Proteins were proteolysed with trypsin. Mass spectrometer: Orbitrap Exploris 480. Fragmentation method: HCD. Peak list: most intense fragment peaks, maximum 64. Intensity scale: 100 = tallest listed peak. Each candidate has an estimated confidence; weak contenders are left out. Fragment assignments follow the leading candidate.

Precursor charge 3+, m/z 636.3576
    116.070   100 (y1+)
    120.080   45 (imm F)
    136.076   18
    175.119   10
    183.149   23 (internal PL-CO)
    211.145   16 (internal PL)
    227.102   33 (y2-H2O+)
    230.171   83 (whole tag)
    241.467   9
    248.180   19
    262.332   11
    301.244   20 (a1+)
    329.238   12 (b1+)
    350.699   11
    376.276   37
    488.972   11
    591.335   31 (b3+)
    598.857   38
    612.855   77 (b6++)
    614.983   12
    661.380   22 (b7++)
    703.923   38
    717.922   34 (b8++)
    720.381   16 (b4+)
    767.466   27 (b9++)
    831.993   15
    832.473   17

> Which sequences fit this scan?
(tmt)-VFDEFK(tmt)PLVEEP (confident, 99%)

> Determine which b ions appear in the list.
b1, b3, b4, b6, b7, b8 and b9.

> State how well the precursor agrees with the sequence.
The expected m/z is 636.3571, making the error +0.8 ppm.